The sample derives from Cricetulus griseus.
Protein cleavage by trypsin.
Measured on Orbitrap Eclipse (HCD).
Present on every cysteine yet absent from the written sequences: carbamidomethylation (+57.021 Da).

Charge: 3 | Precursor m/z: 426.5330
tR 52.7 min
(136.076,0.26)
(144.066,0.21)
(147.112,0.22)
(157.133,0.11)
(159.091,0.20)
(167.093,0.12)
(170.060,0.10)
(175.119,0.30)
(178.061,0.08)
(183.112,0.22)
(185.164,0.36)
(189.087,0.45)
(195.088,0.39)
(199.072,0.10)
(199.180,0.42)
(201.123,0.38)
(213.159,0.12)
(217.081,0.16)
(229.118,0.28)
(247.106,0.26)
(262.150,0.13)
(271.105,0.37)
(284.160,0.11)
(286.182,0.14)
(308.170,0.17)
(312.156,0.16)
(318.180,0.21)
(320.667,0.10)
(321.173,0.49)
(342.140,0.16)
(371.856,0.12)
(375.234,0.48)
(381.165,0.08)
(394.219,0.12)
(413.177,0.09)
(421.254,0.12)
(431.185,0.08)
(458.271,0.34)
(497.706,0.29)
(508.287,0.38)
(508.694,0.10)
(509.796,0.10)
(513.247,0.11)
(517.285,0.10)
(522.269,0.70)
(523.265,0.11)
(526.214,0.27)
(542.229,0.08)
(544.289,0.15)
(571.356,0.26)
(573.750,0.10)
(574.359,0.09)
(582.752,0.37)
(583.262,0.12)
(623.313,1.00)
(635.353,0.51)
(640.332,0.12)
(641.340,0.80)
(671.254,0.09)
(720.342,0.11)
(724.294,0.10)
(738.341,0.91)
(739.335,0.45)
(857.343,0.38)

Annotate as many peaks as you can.
y2 +HD at 271.105, y3 +A at 342.140, y4 +A at 413.177, y5 +E at 542.229, y6 +E at 671.254, y7 +W at 857.343, y8++ +H at 497.706, y9++ +G at 526.214, y10++ +L at 582.752, b4 at 421.254, y10-H2O++ at 573.750, a2 at 199.180, imm. W at 159.091

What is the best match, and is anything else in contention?
1. LLGHWEEAAHD (confident)

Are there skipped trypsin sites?
It has none.